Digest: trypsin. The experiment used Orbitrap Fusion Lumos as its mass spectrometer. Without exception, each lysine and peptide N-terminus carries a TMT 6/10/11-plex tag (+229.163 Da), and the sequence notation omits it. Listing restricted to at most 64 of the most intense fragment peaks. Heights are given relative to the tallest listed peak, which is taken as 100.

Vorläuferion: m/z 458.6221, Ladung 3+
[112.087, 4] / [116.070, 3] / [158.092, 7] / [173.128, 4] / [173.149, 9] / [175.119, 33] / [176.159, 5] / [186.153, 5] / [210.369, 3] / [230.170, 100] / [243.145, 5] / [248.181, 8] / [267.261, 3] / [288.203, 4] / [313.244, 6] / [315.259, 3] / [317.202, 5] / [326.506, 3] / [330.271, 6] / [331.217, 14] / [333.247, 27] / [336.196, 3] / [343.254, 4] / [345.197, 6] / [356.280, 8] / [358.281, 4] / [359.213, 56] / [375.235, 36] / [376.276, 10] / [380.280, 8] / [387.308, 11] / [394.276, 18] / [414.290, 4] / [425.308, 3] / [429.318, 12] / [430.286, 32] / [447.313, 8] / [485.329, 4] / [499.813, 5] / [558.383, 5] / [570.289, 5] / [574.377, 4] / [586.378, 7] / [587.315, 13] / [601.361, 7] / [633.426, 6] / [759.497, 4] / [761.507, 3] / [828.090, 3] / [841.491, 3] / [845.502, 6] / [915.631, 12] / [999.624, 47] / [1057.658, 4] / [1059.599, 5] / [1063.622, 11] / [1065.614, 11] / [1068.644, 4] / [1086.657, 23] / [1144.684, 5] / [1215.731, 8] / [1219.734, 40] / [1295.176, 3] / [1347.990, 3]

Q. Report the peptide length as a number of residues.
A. 8 residues in total.

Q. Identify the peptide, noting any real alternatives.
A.
1) SLKPDSLR - 99%

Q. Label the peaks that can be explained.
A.
| m/z | ion |
|---|---|
| 230.170 | tag ion |
| 999.624 | b5 |
| 375.235 | y3 |
| 175.119 | y1 |
| 430.286 | b2 |
| 1086.657 | b6 |
| 394.276 | b3^2+ |
| 587.315 | y5 |
| 158.092 | y1-NH3 |
| 317.202 | b1 |
| 570.289 | y5-NH3 |
| 1068.644 | b6-H2O |
| 112.087 | immonium R-NH3 |
| 288.203 | y2 |
| 1057.658 | y7 |